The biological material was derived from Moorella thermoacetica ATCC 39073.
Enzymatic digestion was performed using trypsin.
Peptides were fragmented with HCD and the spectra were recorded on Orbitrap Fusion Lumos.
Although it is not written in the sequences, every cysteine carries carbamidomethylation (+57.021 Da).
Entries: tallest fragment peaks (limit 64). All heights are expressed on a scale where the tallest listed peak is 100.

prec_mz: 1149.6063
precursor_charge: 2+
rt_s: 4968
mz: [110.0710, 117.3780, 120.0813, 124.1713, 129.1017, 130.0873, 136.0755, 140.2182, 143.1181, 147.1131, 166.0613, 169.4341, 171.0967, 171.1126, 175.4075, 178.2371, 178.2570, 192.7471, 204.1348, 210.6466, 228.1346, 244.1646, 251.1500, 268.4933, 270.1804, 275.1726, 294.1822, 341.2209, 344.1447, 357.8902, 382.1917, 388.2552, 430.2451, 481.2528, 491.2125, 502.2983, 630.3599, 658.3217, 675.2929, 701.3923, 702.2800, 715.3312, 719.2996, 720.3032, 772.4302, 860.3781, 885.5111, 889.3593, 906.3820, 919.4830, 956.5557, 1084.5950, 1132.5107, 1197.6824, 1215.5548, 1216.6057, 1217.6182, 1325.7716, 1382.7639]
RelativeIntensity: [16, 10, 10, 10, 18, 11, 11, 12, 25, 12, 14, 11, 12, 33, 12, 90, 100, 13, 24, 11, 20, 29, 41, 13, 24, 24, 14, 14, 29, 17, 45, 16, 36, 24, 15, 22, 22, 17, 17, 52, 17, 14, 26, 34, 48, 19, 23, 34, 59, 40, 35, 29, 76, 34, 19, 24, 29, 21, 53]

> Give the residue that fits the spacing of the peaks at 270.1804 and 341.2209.
The two peaks differ by 71.0405; this matches alanine (A), residue mass 71.0371.

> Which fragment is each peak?
y1 (147.1131), y2 (204.1348), y3 (275.1726), y4 (388.2552), y5 (502.2983), y6 (630.3599), y7 (701.3923), y8 (772.4302), y9 (885.5111), y10 (956.5557), y11 (1084.5950), y12 (1197.6824), y14 (1325.7716), y15 (1382.7639), b2 (171.1126), b3 (270.1804), b4 (341.2209), y1-H2O (129.1017), y1-NH3 (130.0873), a2 (143.1181)

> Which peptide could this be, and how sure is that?
AVVASNDSTAGGAIQALAAQNLAGK (confidence 99%)